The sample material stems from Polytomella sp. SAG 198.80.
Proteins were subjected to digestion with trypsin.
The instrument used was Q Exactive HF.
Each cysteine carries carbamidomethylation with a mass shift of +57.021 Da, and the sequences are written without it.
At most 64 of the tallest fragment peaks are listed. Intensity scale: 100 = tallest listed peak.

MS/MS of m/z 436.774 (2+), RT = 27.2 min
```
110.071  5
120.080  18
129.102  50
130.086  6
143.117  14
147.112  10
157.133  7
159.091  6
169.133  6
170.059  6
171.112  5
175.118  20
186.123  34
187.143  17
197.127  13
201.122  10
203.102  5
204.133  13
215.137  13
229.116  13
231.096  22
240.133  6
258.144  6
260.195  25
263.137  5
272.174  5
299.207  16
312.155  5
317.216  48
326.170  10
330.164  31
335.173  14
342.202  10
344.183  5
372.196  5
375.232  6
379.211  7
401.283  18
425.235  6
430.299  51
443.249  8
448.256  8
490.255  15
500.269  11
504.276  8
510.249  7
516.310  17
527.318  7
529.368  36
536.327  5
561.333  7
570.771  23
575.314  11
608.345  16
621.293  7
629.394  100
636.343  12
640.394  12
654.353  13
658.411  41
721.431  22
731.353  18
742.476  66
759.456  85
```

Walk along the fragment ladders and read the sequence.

With m/z 436.774 and charge 2+, the precursor has a neutral mass of 871.533 Da.

The y series is read from the C-terminus and starts from water plus a proton (19.018):
y2 260.195: +241.177 = possibly K + L/I
y3 317.216: +57.021 = G
y4 430.299: +113.083 = L/I
y5 529.368: +99.069 = V
y6 658.411: +129.043 = E
y7 759.456: +101.045 = T
Delta mass, final y ion to intact peptide (MH+): 113.08 = L/I

Series: b; read from: N-terminus; start: a proton (1.007):
b2 215.137: +214.130 = possibly L/I + T
b3 344.183: +129.046 = E
b4 443.249: +99.066 = V

These singly charged ions give only part of the sequence: LTEVLG<241.177>. Any L could be I.

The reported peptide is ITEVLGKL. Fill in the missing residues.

Gap 241.177 -> KL (241.179)
Whole peptide: calculated 871.538 Da, measured 871.533.

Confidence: very high, 99%
Peak assignments:
- y2, 260.195
- y3, 317.216
- y4, 430.299
- y5, 529.368
- y6, 658.411
- y7, 759.456
- b2, 215.137
- b3, 344.183
- b4, 443.249
- y3-H2O, 299.207
- y6-H2O, 640.394
- b2-H2O, 197.127
- b3-H2O, 326.170
- b4-H2O, 425.235
- a2, 187.143
- int TEV-H2O, 312.155
- int TEV, 330.164
- int EVL, 342.202